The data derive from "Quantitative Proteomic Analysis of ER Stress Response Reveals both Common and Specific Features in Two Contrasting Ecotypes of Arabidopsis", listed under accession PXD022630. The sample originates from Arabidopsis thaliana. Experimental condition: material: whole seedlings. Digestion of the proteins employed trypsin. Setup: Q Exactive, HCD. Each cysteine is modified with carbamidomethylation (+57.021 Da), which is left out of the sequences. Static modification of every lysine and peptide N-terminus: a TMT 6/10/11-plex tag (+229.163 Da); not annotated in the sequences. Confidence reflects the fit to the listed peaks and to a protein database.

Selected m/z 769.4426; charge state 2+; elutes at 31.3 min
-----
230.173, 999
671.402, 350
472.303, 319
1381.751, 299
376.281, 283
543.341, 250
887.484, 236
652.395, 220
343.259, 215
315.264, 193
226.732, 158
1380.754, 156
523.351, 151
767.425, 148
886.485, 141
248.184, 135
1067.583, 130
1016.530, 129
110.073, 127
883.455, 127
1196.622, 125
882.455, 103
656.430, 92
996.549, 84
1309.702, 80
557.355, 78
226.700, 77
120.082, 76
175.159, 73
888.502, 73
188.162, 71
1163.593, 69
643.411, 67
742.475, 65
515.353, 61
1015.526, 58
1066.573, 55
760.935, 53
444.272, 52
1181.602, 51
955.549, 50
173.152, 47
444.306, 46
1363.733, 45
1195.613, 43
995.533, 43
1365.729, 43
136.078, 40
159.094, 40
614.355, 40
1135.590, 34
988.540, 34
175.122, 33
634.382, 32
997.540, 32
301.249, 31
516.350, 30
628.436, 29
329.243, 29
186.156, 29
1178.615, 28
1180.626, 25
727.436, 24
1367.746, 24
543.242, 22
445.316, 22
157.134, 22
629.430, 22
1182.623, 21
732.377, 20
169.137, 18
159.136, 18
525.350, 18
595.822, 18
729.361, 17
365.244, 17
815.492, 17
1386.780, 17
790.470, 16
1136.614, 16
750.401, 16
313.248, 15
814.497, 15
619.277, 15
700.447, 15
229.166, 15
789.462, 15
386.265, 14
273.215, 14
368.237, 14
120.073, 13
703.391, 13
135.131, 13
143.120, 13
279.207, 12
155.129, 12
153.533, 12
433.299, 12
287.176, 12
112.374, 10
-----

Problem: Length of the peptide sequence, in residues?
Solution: 9 residues.

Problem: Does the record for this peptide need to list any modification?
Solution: None to report.

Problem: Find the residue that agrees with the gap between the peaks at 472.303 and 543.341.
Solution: The peaks are 71.038 apart, matching alanine (A) with residue mass 71.037.

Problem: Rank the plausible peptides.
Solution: LEAIDDEFK (0.99)

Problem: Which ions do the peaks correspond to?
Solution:
120.082,imm. F
230.173,whole tag
315.264,a1
343.259,b1
376.281,y1
444.306,a2
445.316,a2 M+1
472.303,b2
523.351,y2
543.341,b3
628.436,a4
629.430,a4 M+1
634.382,y3-H2O
652.395,y3
656.430,b4
750.401,y4-NH3
767.425,y4
882.455,y5
886.485,b6
995.533,y6
1015.526,b7
1066.573,y7
1195.613,y8

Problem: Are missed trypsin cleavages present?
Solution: Zero.

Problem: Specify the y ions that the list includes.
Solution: y1, y2, y3, y4, y5, y6, y7 and y8.

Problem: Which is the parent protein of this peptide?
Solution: Succinate dehydrogenase [ubiquinone] iron-sulfur subunit 1, mitochondrial (SDH2-1, Q8LBZ7), residues 239 to 247; the same sequence is also encoded elsewhere (other genes: 3).

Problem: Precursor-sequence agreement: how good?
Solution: Theoretical m/z 769.4293; mass error +17.2 ppm.